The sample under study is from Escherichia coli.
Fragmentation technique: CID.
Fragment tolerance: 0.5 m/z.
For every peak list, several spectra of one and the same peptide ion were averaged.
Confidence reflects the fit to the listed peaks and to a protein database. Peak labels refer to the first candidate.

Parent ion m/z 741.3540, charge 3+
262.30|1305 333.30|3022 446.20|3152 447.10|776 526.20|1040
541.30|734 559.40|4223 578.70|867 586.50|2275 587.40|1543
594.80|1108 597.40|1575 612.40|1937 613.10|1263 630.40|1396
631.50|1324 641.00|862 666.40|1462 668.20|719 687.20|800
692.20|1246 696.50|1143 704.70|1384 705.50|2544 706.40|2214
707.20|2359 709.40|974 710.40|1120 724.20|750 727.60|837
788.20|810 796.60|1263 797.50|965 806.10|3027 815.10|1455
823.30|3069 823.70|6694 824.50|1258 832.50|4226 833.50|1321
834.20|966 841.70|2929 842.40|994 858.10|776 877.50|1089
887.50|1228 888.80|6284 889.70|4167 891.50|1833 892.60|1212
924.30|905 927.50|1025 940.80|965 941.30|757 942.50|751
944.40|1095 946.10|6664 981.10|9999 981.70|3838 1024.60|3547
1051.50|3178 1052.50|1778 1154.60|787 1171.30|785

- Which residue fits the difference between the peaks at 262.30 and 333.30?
  The gap comes to 71.00. The residue that fits is alanine (A), residue mass 71.04.

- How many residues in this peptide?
  21 residues.

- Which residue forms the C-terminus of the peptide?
  R = arginine.

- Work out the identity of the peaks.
  y2 +SR: 262.30
y3 +A: 333.30
y4 +L: 446.20
y5 +L: 559.40
y6 +A: 630.40
y8 +C[+57.0215]T: 891.50
y9 +C[+57.0215]: 1051.50
y14²⁺: 806.10
y15²⁺ +A: 841.70
y18²⁺ +AGA: 941.30
b6: 541.30
b10: 944.40
b12²⁺ +NL: 586.50
b13²⁺ +C[+57.0215]: 666.40
b16²⁺ +C[+57.0215]TA: 832.50
b17²⁺ +L: 888.80
b19²⁺ +LA: 981.10
b20²⁺ +S: 1024.60
b8-NH3: 709.40
b12-NH3: 1154.60
b16-H2O²⁺: 823.30
b7 or y6-H2O: 612.40
y4+i: 447.10
y8+i: 892.60
y9+i: 1052.50

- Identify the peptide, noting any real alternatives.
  {"INNAGAANAM[+15.9949]NLC[+57.0215]C[+57.0215]TALLASR": "99%"}

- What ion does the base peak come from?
  The ion b19²⁺ gives the peak at m/z 981.10; it corresponds to the first 19 residues (INNAGAANAMNLCCTALLA), charge 2+.

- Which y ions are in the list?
  y2, y3, y4, y5, y6, y8, y9, y14, y15 and y18.

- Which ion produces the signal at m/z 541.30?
  mz=541.30; ion=b6; description=the first 6 residues (INNAGA), charge 1+